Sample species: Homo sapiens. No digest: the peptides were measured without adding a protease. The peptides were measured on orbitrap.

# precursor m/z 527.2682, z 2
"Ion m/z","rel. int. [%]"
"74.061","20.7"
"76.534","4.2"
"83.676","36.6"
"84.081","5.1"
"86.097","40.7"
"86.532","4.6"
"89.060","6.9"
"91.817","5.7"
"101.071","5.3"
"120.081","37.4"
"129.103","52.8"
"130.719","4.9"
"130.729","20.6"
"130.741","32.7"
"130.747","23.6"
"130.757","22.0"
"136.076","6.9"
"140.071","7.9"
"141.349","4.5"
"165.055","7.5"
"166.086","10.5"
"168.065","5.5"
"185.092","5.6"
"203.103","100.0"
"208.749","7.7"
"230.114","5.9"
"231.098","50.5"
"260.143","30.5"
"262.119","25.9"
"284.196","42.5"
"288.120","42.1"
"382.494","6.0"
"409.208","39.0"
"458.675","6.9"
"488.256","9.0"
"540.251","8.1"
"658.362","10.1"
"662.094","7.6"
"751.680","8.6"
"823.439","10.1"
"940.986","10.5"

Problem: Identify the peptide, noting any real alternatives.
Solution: TEGIIMKDF (confidence 0.99)

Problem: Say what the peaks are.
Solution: 74.061 = a1; 84.081 = Imm-K-NH3; 86.097 = Imm-L/I; 120.081 = Imm-F; 166.086 = y1; 203.103 = a2; 231.098 = b2; 260.143 = internal-MK; 284.196 = internal-GII; 288.120 = b3; 409.208 = y3; 488.256 = internal-IMKD; 540.251 = y4; 823.439 = y7

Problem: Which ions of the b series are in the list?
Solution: b2 and b3.